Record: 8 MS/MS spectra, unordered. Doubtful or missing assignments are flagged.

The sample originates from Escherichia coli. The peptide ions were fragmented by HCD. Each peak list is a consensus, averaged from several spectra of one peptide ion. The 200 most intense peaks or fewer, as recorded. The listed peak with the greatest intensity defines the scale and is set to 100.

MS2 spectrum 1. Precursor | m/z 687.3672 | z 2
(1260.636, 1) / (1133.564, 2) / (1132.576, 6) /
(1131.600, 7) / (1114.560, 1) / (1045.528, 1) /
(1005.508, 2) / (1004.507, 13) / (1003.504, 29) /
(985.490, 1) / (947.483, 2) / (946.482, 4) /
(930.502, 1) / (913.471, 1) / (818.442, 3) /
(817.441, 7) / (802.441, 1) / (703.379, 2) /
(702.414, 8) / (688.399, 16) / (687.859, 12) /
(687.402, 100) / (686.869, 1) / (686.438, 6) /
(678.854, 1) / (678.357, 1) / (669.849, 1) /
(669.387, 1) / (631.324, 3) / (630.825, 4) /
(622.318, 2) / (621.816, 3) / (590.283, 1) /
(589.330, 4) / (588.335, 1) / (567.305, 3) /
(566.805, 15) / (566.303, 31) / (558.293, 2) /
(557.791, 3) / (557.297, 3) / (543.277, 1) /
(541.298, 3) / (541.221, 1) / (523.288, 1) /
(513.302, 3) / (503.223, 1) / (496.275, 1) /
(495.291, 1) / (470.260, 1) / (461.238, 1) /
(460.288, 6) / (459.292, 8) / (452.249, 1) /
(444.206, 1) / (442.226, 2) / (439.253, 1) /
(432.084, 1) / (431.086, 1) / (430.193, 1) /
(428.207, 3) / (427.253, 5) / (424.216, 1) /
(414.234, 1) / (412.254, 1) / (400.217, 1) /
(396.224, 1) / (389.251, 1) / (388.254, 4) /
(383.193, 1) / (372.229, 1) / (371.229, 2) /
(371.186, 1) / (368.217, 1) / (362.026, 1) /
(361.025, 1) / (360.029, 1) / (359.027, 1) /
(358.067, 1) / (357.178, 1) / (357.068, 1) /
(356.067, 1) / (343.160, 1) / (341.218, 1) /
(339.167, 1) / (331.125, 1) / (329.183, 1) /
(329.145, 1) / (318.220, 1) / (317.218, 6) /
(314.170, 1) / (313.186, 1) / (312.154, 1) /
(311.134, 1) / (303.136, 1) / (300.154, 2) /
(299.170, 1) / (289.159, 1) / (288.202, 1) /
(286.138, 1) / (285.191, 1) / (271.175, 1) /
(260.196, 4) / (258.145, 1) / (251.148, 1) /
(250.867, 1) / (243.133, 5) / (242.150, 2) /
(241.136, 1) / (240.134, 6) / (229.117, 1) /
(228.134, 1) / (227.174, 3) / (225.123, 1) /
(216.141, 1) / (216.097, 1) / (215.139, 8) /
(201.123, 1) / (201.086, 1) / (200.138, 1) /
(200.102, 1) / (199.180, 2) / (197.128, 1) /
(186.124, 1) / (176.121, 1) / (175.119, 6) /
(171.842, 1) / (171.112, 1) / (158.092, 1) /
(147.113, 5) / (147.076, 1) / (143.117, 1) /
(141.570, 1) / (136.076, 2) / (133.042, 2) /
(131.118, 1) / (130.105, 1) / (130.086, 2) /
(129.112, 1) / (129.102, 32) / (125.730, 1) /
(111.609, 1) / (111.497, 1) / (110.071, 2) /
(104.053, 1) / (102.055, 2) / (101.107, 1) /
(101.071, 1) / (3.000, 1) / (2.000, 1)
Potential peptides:
#1 LEKGEDLEATIR (confidence 75%)
#2 LEKGEDLEATLR (confidence 20%)
Labelled peaks (first sequence):
| m/z | ion |
|---|---|
| 175.119 | y1 +R |
| 288.202 | y2 +I |
| 389.251 | y3 +T |
| 460.288 | y4 +A |
| 589.330 | y5 +E |
| 702.414 | y6 +L |
| 817.441 | y7 +D |
| 946.482 | y8 +E |
| 1003.504 | y9 +G |
| 1131.600 | y10 +K |
| 566.303 | y10++ |
| 1260.636 | y11 +E |
| 630.825 | y11++ |
| 243.133 | b2 +LE |
| 371.229 | b3 +K |
| 557.297 | b5 +GE |
| 985.490 | b9 |
| 158.092 | y1-NH3 |
| 271.175 | y2-NH3 |
| 400.217 | y7-H2O++ |
| 557.791 | y10-NH3++ |
| 621.816 | y11-H2O++ |
| 225.123 | b2-H2O |
| 215.139 | a2 |
| 678.357 | p-H2O++ |
| 186.124 | internal KG |
| 201.086 | internal EA |
| 201.123 | internal DL-CO |
| 229.117 | internal DL |
| 240.134 | internal EK-H2O |
| 258.145 | internal EK |
| 314.170 | internal LEA |
| 430.193 | internal KGED |
| 444.206 | internal EKGE |
| 101.107 | immonium K |
| 102.055 | immonium E |
| 129.112 | immonium R |
| 176.121 | y1 M+1 |
| 216.141 | a2 M+1 |
| 241.136 | internal EK-H2O M+1 |
| 372.229 | b3 M+1 |
| 558.293 | y10-NH3++ M+1 |
| 566.805 | y10++ M+1 |
| 567.305 | y10++ M+2 |
| 622.318 | y11-H2O++ M+1 |
| 631.324 | y11++ M+1 |
| 678.854 | p-H2O++ M+1 |
| 818.442 | y7 M+1 |
| 947.483 | y8 M+1 |
| 1004.507 | y9 M+1 |
| 1005.508 | y9 M+2 |

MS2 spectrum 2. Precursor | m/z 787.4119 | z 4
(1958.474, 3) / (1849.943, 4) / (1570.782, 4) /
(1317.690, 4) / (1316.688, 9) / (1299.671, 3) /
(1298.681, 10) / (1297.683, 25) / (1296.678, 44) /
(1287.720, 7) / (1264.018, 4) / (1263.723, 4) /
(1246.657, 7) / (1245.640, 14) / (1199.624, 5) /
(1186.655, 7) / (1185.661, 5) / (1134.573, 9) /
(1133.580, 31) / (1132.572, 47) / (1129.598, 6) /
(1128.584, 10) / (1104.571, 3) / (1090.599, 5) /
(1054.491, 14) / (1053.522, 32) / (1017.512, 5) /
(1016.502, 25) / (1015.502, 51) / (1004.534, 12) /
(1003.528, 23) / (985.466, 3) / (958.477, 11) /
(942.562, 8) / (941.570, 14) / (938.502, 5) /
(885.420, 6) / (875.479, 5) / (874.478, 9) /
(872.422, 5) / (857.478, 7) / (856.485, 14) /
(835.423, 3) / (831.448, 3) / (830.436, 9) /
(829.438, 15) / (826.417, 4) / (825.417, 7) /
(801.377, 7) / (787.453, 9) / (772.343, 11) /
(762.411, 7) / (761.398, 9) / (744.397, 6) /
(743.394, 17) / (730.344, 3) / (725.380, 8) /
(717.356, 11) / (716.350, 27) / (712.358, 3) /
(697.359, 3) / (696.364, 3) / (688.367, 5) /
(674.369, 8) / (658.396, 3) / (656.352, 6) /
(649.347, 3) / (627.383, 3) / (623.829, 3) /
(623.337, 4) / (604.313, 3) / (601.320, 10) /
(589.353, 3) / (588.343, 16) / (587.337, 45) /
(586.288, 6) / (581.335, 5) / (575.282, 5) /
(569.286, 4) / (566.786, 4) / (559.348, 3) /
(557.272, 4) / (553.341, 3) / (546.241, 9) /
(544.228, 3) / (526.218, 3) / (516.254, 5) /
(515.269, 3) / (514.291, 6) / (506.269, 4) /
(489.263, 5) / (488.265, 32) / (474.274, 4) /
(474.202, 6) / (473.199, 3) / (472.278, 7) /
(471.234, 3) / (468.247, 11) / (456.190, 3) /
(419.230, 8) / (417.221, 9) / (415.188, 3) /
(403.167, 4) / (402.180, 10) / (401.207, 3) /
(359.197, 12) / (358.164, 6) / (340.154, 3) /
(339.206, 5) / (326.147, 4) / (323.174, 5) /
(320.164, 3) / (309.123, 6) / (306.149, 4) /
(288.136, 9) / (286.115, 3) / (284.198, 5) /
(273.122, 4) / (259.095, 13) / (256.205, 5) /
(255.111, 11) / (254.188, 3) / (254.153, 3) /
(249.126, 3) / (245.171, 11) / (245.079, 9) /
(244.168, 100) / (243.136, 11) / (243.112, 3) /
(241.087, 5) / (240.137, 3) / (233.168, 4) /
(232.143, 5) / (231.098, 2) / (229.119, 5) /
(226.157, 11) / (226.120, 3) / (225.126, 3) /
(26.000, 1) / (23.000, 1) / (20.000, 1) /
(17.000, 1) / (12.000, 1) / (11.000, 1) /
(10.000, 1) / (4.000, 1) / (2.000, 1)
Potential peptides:
#1 [+71.0371]-HPLAVSSLEELANGTFLPAIGEIDELDPK (confidence 90%)
PTMs: propionamide on the N-terminus | Molecular formula: C141H224N34O47 | Explained intensity: 39% | Residues whose order the peaks leave open: H1-L17, P28-K29
Labelled peaks:
| m/z | ion |
|---|---|
| 244.168 | y2 +PK |
| 359.197 | y3 +D |
| 472.278 | y4 +L |
| 601.320 | y5 +E |
| 716.350 | y6 +D |
| 829.438 | y7 +I |
| 958.477 | y8 +E |
| 1015.502 | y9 +G |
| 1128.584 | y10 +I |
| 1199.624 | y11 +A |
| 1296.678 | y12 +P |
| 226.157 | y2-H2O |
| 471.234 | y8-NH3++ |
| 243.112 | internal ANG |
| 255.111 | internal NGT-H2O |
| 273.122 | internal NGT |
| 284.198 | internal LAV |
| 288.136 | internal GTF-H2O |
| 306.149 | internal GTF |
| 339.206 | internal PAIG |
| 340.154 | internal EID-H2O |
| 358.164 | internal EID |
| 415.188 | internal GEID |
| 419.230 | internal GTFL |
| 468.247 | internal PAIGE |
| 581.335 | internal PAIGEI |
| 245.171 | y2 M+1 |
| 717.356 | y6 M+1 |
| 830.436 | y7 M+1 |
| 831.448 | y7 M+2 |
| 1016.502 | y9 M+1 |
| 1017.512 | y9 M+2 |
| 1129.598 | y10 M+1 |
| 1297.683 | y12 M+1 |
| 1298.681 | y12 M+2 |
| 1299.671 | y12 M+3 |

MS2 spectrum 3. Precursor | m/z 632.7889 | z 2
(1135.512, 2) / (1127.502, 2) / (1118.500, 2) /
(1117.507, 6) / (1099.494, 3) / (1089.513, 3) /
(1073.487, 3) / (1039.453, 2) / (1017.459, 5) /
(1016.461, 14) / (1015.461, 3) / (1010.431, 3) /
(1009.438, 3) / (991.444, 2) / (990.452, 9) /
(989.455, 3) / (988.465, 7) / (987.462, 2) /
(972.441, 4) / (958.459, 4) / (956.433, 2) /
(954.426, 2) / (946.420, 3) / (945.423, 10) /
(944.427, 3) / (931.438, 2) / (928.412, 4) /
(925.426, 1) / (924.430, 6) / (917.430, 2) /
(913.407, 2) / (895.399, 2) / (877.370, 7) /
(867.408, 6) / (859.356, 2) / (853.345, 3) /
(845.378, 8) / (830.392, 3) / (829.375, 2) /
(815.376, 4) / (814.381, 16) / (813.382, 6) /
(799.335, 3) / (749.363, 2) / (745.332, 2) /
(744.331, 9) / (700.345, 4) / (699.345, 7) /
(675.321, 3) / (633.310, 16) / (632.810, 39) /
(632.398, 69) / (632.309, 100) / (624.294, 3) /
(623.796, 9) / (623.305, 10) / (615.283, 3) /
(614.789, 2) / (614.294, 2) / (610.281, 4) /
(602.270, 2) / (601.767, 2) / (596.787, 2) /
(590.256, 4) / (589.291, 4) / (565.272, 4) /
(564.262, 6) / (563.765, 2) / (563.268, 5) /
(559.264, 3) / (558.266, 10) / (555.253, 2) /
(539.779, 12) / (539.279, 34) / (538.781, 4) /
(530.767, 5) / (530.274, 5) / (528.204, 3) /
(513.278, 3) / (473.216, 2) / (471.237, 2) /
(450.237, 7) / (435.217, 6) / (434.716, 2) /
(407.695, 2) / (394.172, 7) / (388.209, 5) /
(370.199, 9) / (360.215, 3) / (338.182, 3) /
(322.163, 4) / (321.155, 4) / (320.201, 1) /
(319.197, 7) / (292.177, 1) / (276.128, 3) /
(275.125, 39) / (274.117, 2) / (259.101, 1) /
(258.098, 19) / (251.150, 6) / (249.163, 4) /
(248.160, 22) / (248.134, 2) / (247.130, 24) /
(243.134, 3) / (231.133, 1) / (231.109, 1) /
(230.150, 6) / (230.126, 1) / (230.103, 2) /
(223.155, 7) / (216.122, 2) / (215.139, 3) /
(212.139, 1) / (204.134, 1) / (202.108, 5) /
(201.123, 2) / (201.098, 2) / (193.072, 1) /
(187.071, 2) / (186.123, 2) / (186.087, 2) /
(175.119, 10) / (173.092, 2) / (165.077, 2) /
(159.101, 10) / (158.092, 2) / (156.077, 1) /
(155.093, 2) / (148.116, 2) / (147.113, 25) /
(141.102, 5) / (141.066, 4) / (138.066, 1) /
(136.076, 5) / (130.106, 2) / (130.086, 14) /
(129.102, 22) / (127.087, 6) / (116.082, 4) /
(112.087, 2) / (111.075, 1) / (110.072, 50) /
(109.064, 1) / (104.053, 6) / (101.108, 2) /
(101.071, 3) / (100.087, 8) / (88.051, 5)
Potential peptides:
#1 HHI[+31.9898]TADGYYR (confidence 99%)
PTMs: dioxidation on I3 | Molecular formula: C55H77N17O18 | Explained intensity: 20% | Residues whose order the peaks leave open: A5-D6, G7-Y8
Labelled peaks:
| m/z | ion |
|---|---|
| 175.119 | y1 +R |
| 338.182 | y2 +Y |
| 558.266 | y4 +GY |
| 744.331 | y6 +AD |
| 845.378 | y7 +T |
| 990.452 | y8 +I[+31.9898] |
| 1127.502 | y9 +H |
| 564.262 | y9++ |
| 275.125 | b2 +HH |
| 158.092 | y1-NH3 |
| 321.155 | y2-NH3 |
| 972.441 | y8-H2O |
| 555.253 | y9-H2O++ |
| 247.130 | a2 |
| 110.072 | immonium H |
| 112.087 | immonium R-NH3 |
| 136.076 | immonium Y |
| 111.075 | immonium H M+1 |
| 248.134 | a2 M+1 |
| 276.128 | b2 M+1 |
| 559.264 | y4 M+1 |
| 745.332 | y6 M+1 |
| 991.444 | y8 M+1 |

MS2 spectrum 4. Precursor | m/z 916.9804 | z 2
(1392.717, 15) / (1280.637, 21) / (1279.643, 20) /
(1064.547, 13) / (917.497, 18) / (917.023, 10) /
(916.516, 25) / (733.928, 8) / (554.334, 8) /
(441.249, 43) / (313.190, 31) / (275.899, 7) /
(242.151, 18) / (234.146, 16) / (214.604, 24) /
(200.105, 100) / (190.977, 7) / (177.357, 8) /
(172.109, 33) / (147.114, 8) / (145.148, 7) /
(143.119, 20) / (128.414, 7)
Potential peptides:
#1 [+57.0215]-AALQISQS[+57.0215]GQTCALLSK (confidence 90%)
PTMs: carbamidomethylation on the N-terminus and carbamidomethylation on S8 | Molecular formula: C76H133N23O27S | Explained intensity: 70% | Residues whose order the peaks leave open: A1-A2, S6-Q7, S8-L15
Labelled peaks:
| m/z | ion |
|---|---|
| 147.114 | y1 +K |
| 234.146 | y2 +S |
| 1064.547 | y10 |
| 1279.643 | y12 +SQ |
| 1392.717 | y13 +I |
| 200.105 | b2 +[+57.0215]-AA |
| 313.190 | b3 +L |
| 441.249 | b4 +Q |
| 554.334 | b5 +I |
| 172.109 | a2 |
| 242.151 | internal LQ |
| 1280.637 | y12 M+1 |

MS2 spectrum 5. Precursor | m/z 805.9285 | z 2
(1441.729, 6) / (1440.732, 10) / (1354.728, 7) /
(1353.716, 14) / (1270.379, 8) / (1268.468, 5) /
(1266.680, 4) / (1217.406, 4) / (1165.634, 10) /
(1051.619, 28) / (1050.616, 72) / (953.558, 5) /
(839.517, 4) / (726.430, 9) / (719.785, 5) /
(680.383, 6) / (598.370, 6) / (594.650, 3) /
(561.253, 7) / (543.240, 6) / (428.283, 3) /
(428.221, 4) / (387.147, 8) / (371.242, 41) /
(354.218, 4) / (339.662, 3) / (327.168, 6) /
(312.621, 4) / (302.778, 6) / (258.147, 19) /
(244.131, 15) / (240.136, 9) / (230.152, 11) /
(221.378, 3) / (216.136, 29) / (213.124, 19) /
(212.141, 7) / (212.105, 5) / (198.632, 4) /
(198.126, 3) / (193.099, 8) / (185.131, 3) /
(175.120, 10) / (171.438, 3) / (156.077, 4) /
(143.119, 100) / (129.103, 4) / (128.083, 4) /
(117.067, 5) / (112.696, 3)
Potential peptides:
#1 [+57.0215]-LSSTDPNLQNIPVR (confidence 99%)
PTMs: carbamidomethylation on the N-terminus | Molecular formula: C68H115N21O24 | Explained intensity: 71% | Residues whose order the peaks leave open: N10-I11, P12-V13
Labelled peaks:
| m/z | ion |
|---|---|
| 175.120 | y1 +R |
| 371.242 | y3 +PV |
| 598.370 | y5 +NI |
| 726.430 | y6 +Q |
| 839.517 | y7 +L |
| 953.558 | y8 +N |
| 1050.616 | y9 +P |
| 1165.634 | y10 +D |
| 1266.680 | y11 +T |
| 1353.716 | y12 +S |
| 1440.732 | y13 +S |
| 258.147 | b2 +[+57.0215]-LS |
| 561.253 | b5 +STD |
| 354.218 | y3-NH3 |
| 240.136 | b2-H2O |
| 327.168 | b3-H2O |
| 428.221 | b4-H2O |
| 543.240 | b5-H2O |
| 143.119 | a1 |
| 230.152 | a2 |
| 212.105 | internal PN |
| 680.383 | internal PNLQNI |
| 1051.619 | y9 M+1 |
| 1354.728 | y12 M+1 |
| 1441.729 | y13 M+1 |

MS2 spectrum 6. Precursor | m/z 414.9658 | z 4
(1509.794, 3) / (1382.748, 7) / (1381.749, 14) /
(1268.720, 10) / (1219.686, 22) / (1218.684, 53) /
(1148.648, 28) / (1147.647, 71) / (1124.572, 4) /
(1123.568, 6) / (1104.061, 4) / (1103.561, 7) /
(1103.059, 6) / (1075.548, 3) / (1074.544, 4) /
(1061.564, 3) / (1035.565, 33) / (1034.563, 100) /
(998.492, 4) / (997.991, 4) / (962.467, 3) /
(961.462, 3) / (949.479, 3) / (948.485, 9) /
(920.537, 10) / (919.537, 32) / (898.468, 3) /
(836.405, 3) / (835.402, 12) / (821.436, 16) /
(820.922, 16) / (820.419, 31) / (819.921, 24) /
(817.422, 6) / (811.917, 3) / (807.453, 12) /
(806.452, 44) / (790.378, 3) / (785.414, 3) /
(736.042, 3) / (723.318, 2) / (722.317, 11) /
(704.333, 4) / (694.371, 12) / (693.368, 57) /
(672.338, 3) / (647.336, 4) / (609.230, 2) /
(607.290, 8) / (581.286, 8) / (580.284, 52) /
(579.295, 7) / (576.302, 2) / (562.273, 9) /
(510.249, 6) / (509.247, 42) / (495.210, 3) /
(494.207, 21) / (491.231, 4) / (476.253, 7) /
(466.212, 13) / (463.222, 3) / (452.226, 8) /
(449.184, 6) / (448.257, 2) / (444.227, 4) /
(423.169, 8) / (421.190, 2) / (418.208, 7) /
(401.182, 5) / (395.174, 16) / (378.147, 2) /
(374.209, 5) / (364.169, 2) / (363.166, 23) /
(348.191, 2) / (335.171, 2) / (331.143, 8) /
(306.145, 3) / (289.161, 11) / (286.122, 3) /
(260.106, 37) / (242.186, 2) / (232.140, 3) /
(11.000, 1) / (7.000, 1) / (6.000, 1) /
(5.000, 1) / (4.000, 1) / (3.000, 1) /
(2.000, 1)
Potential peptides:
#1 M[+15.9949]GAYAIDLLLAGYGGR (confidence 99%)
PTMs: oxidation on M1 | Molecular formula: C74H117N19O22S | Explained intensity: 62% | Residues whose order the peaks leave open: G2-A3, G15-R16
Labelled peaks:
| m/z | ion |
|---|---|
| 232.140 | y2 +GR |
| 289.161 | y3 +G |
| 452.226 | y4 +Y |
| 509.247 | y5 +G |
| 580.284 | y6 +A |
| 693.368 | y7 +L |
| 806.452 | y8 +L |
| 919.537 | y9 +L |
| 1034.563 | y10 +D |
| 1147.647 | y11 +I |
| 1218.684 | y12 +A |
| 1381.749 | y13 +Y |
| 1509.794 | y15 +GA |
| 306.145 | internal AYA |
| 348.191 | internal YAI |
| 363.166 | internal GAYA |
| 463.222 | internal YAID |
| 364.169 | internal GAYA M+1 |
| 510.249 | y5 M+1 |
| 581.286 | y6 M+1 |
| 694.371 | y7 M+1 |
| 807.453 | y8 M+1 |
| 920.537 | y9 M+1 |
| 1035.565 | y10 M+1 |
| 1148.648 | y11 M+1 |
| 1219.686 | y12 M+1 |
| 1382.748 | y13 M+1 |

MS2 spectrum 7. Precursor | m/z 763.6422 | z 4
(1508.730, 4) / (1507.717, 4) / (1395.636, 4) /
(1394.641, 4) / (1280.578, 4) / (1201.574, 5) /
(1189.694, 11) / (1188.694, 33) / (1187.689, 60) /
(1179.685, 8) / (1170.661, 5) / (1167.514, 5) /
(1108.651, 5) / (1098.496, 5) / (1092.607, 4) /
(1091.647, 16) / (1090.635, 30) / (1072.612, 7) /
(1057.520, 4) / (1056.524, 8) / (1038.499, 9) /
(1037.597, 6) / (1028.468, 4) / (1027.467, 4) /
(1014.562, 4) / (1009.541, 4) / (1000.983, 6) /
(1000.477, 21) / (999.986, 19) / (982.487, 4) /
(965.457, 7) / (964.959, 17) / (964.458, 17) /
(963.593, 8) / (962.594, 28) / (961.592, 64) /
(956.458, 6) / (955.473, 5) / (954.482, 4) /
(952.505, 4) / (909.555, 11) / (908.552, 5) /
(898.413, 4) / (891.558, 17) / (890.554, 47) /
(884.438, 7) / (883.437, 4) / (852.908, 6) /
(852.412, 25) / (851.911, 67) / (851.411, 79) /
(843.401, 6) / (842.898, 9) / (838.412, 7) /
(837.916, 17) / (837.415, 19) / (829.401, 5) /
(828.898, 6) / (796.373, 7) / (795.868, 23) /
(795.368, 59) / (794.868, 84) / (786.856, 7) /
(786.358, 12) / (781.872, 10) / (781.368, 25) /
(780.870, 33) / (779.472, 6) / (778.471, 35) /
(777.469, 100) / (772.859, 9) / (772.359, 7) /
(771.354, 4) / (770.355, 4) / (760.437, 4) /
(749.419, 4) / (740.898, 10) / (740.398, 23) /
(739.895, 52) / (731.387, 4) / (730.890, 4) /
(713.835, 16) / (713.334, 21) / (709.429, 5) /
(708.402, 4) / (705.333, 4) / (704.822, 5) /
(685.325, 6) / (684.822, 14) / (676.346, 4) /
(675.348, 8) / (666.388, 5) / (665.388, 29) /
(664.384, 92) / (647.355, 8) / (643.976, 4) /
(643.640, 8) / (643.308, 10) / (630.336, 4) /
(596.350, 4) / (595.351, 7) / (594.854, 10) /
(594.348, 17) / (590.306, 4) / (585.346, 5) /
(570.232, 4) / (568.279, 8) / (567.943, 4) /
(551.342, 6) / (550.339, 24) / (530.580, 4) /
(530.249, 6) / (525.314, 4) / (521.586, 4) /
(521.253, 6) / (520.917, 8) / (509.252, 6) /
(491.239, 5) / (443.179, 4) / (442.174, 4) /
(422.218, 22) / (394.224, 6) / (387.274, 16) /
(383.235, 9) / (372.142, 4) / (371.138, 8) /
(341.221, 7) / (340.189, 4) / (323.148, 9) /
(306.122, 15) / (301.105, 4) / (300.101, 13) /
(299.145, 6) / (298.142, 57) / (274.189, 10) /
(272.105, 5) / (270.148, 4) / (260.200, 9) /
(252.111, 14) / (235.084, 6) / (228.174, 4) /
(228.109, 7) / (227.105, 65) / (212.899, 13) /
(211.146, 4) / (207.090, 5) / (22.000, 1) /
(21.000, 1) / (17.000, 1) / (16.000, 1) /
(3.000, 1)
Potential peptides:
#1 RHGAVSVM[+15.9949]QYRDDGYLPEALLNYLVR (confidence 90%)
PTMs: oxidation on M8 | Molecular formula: C135H211N39O40S | Explained intensity: 52% | Residues whose order the peaks leave open: R1-G14, Y15-L16, V25-R26
Labelled peaks:
| m/z | ion |
|---|---|
| 274.189 | y2 +VR |
| 387.274 | y3 +L |
| 550.339 | y4 +Y |
| 664.384 | y5 +N |
| 777.469 | y6 +L |
| 890.554 | y7 +L |
| 961.592 | y8 +A |
| 1090.635 | y9 +E |
| 1187.689 | y10 +P |
| 594.348 | y10++ |
| 794.868 | b14++ |
| 530.249 | b14+++ |
| 647.355 | y5-NH3 |
| 760.437 | y6-NH3 |
| 1170.661 | y10-NH3 |
| 585.346 | y10-H2O++ |
| 837.415 | b8-NH3 |
| 786.358 | b14-NH3++ |
| 211.146 | internal LP |
| 227.105 | internal PE |
| 298.142 | internal PEA |
| 340.189 | internal LPE |
| 341.221 | internal LLN |
| 228.109 | internal PE M+1 |
| 299.145 | internal PEA M+1 |
| 530.580 | b14+++ M+1 |
| 551.342 | y4 M+1 |
| 594.854 | y10++ M+1 |
| 595.351 | y10++ M+2 |
| 665.388 | y5 M+1 |
| 666.388 | y5 M+2 |
| 778.471 | y6 M+1 |
| 779.472 | y6 M+2 |
| 786.856 | b14-NH3++ M+1 |
| 795.368 | b14++ M+1 |
| 795.868 | b14++ M+2 |
| 796.373 | b14++ M+3 |
| 838.412 | b8-NH3 M+1 |
| 891.558 | y7 M+1 |
| 962.594 | y8 M+1 |
| 963.593 | y8 M+2 |
| 1091.647 | y9 M+1 |
| 1188.694 | y10 M+1 |
| 1189.694 | y10 M+2 |

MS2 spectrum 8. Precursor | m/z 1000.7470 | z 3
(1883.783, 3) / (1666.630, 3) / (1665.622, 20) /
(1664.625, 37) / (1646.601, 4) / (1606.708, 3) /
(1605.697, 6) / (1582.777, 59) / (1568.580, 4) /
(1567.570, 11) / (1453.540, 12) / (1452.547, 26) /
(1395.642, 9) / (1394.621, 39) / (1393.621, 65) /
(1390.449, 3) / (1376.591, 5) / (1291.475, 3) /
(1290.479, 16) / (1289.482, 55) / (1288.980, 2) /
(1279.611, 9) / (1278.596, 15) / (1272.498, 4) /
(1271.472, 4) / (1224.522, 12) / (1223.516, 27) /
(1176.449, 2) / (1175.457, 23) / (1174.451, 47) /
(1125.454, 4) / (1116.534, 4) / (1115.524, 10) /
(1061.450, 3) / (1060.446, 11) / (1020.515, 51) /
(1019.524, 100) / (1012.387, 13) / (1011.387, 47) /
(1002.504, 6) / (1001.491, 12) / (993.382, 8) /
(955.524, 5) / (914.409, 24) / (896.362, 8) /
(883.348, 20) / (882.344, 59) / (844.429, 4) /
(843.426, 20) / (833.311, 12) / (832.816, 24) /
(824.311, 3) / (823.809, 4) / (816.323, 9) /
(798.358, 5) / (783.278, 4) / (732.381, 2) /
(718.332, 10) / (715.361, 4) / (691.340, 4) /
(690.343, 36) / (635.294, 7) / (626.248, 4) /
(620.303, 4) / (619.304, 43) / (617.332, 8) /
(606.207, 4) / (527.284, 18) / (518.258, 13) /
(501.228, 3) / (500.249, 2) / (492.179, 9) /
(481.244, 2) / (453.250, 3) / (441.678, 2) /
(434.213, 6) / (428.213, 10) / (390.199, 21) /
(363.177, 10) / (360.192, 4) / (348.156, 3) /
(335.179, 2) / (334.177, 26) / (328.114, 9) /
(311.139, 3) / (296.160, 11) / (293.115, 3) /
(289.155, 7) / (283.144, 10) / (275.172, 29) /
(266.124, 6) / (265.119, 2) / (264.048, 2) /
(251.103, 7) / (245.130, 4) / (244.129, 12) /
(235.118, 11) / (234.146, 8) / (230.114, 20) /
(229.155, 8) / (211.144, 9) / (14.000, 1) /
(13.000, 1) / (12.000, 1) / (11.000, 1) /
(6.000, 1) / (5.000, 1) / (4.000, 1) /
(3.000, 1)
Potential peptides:
#1 AVYFPHQASNYDPDYDYEC[+31.9898]ATQDGAK (confidence 99%)
PTMs: dioxidation on C19 | Molecular formula: C131H178N32O48S | Explained intensity: 29% | Residues whose order the peaks leave open: A1-Y3, P5-H6, A8-N10, P13-D14, Y15-D16, Y17-C19, G24-K26
Labelled peaks:
| m/z | ion |
|---|---|
| 275.172 | y3 +GAK |
| 390.199 | y4 +D |
| 518.258 | y5 +Q |
| 619.304 | y6 +T |
| 690.343 | y7 +A |
| 334.177 | b3 +AVY |
| 481.244 | b4 +F |
| 715.361 | b6 +PH |
| 843.426 | b7 +Q |
| 1115.524 | b10 +ASN |
| 1278.596 | b11 +Y |
| 1393.621 | b12 +D |
| 1605.697 | b14 +PD |
| 1883.783 | b16 +YD |
| 500.249 | y5-H2O |
| 1376.591 | b12-NH3 |
| 453.250 | a4 |
| 328.114 | internal DPD |
| 363.177 | internal PHQ |
| 434.213 | internal PHQA |
| 635.294 | internal PHQASN |
| 783.278 | internal PDYDYE |
| 335.179 | b3 M+1 |
| 620.303 | y6 M+1 |
| 691.340 | y7 M+1 |
| 844.429 | b7 M+1 |
| 1116.534 | b10 M+1 |
| 1279.611 | b11 M+1 |
| 1394.621 | b12 M+1 |
| 1395.642 | b12 M+2 |
| 1606.708 | b14 M+1 |